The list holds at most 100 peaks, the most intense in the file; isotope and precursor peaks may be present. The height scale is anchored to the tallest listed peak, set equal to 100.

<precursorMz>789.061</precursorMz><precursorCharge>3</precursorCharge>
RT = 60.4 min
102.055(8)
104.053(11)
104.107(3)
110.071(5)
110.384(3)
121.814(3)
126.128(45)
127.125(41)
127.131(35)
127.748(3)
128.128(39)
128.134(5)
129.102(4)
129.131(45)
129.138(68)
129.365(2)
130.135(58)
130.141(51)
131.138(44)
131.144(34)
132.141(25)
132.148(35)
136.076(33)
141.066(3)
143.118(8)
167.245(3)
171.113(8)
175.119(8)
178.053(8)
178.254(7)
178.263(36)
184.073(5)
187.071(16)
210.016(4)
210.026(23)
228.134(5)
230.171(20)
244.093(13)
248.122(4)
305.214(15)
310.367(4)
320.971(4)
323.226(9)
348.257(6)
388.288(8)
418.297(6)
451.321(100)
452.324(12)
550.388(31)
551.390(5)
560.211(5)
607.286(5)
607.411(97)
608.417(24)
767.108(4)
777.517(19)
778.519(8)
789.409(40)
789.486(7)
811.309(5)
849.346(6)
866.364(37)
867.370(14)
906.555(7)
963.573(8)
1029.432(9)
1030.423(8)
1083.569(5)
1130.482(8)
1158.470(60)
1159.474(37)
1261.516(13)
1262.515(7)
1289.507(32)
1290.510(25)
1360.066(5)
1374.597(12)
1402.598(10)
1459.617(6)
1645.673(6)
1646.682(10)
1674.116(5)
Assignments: 451.321 -> y1 +K[TMTpro] | 550.388 -> y2 +V | 607.411 -> y3 +G | 777.517 -> y5 +GL | 906.555 -> y6 +E | 963.573 -> y7 +G | 607.286 -> b5 | 866.364 -> b8 +SGD | 1029.432 -> b9 +Y | 1158.470 -> b10 +E | 1289.507 -> b11 +M | 1402.598 -> b12 +L | 1459.617 -> b13 +G | 1645.673 -> b15 +EG | 849.346 -> b8-17 | 1130.482 -> a10 | 1261.516 -> a11 | 1374.597 -> a12 | 143.118 -> internal-LG-28 | 171.113 -> internal-LG | 187.071 -> internal-GE | 228.134 -> internal-GLG | 244.093 -> internal-GEG | 102.055 -> immonium E | 104.053 -> immonium M | 136.076 -> immonium Y | 305.214 -> intact tag | 126.128 -> tag reporter | 127.125 -> tag reporter | 127.131 -> tag reporter | 128.128 -> tag reporter | 128.134 -> tag reporter | 129.131 -> tag reporter | 129.138 -> tag reporter | 130.135 -> tag reporter | 130.141 -> tag reporter | 131.138 -> tag reporter | 131.144 -> tag reporter | 132.141 -> tag reporter | 132.148 -> tag reporter | 452.324 -> y1 13C | 551.390 -> y2 13C | 608.417 -> y3 13C | 778.519 -> y5 13C | 867.370 -> b8 13C | 1159.474 -> b10 13C | 1262.515 -> a11 13C | 1290.510 -> b11 13C | 1646.682 -> b15 13C
Ranked matches: {"RTGYESGDYEMLGEGLGVK[TMTpro]": "99%"}
Molecular formula: C96[13C]7H162N24[15N]2O35S | Monoisotopic mass: 2364.1592 Da | Bonds covered: 12 of 18 | From protein: Dynactin subunit 2 (Dctn2, Q99KJ8) | Residues: 78-96 | Species: Mus musculus

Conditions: The sample material stems from Mus musculus. The sample: material: heart. The proteins were cleaved with trypsin. MS/MS on Orbitrap Fusion Lumos, fragmentation by HCD.